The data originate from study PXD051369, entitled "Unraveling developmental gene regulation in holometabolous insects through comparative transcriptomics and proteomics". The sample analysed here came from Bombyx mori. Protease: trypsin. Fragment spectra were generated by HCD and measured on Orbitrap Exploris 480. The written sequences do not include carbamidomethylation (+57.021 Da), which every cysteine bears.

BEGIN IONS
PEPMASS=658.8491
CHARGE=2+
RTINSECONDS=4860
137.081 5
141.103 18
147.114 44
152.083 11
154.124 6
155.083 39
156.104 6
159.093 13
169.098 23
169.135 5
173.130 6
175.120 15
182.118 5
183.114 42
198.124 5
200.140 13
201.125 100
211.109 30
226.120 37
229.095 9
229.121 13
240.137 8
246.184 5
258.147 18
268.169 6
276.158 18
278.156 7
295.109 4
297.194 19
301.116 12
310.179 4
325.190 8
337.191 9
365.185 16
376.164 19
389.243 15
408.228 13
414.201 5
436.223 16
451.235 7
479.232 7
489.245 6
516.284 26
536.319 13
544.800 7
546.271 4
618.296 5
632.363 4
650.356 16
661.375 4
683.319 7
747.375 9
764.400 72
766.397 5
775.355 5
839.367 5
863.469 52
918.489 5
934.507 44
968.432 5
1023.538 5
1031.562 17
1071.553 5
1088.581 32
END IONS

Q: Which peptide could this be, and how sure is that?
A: EVGPAVNNFLEK, probability 0.99

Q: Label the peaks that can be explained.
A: 141.103 internal PA-CO | 147.114 y1 | 155.083 internal GP | 169.098 internal PA | 201.125 a2 | 211.109 b2-H2O | 226.120 internal GPA | 229.095 internal NN | 229.121 b2 | 258.147 a3 | 268.169 internal PAV | 276.158 y2 | 325.190 internal VGPA | 365.185 b4-H2O | 376.164 internal NNF | 389.243 y3 | 436.223 b5-H2O | 516.284 y9²⁺ | 544.800 y10²⁺ | 650.356 y5 | 747.375 y6-NH3 | 764.400 y6 | 863.469 y7 | 934.507 y8 | 1023.538 b10-H2O | 1031.562 y9 | 1071.553 y10-NH3 | 1088.581 y10